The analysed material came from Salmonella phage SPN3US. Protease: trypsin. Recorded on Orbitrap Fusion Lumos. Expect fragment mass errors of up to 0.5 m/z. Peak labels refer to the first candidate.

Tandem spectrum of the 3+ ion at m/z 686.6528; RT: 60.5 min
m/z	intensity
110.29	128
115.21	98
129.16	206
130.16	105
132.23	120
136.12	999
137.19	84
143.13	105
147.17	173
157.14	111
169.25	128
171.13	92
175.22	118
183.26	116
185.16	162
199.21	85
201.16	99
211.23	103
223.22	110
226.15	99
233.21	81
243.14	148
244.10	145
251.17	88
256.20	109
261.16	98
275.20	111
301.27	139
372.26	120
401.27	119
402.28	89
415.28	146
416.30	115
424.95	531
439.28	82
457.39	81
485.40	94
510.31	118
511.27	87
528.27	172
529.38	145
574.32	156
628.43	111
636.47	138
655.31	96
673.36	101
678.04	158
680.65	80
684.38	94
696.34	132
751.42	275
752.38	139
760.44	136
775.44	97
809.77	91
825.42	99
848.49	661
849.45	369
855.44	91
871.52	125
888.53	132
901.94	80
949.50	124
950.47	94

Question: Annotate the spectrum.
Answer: 147.17 -> y1+, 275.20 -> y3+, 751.42 -> y7+, 848.49 -> y8+, 424.95 -> y8++, 949.50 -> y9+, 243.14 -> b2+, 415.28 -> b4+, 528.27 -> b5+, 696.34 -> b7+, 129.16 -> y1-H2O+, 201.16 -> y2-NH3+, 372.26 -> y4-H2O+, 226.15 -> b2-NH3+, 510.31 -> b5-H2O+, 136.12 -> imm Y, 752.38 -> y7+ 13C, 849.45 -> y8+ 13C, 950.47 -> y9+ 13C

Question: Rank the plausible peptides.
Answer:
1) NQGDLPAYSYTPPYTDGAK [99%]